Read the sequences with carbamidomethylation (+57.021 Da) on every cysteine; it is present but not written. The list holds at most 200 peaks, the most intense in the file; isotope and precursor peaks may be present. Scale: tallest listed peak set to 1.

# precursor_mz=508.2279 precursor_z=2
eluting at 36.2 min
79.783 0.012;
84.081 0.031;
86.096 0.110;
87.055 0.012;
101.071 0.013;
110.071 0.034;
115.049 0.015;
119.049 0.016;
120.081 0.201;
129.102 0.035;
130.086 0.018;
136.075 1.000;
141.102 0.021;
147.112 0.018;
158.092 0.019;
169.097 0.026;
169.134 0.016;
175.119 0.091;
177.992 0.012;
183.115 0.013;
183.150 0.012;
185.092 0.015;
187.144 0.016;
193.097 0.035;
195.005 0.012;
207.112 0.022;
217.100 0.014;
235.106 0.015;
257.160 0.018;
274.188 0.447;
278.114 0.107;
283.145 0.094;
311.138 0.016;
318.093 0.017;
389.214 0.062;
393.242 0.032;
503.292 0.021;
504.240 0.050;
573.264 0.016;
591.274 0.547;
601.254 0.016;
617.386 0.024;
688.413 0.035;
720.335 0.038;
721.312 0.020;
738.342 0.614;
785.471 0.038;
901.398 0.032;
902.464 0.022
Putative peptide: GGYFSDDVR
Probability correct: 99%
PTMs: none; Elemental formula: C44H62N12O16; Precursor error: +0.6 ppm; Explained intensity: 84%; Species: Toxoplasma gondii
Peaks accounted for:
a2 87.055
b2 115.049
F immonium 120.081
Y immonium 136.075
y1-NH3 158.092
y1 175.119
int FS-CO 207.112
int FS 235.106
y2-NH3 257.160
y2 274.188
b3 278.114
int YF-CO 283.145
int YF 311.138
int SDD 318.093
y3 389.214
y4 504.240
y5-H2O 573.264
y5 591.274
y6-H2O 720.335
y6-NH3 721.312
y6 738.342
y7 901.398

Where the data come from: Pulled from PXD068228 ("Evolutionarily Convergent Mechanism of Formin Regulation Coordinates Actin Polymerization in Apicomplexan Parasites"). The sample was prepared from Toxoplasma gondii ME49. The enzyme used for digestion was trypsin. The experiment used Orbitrap Eclipse as its mass spectrometer.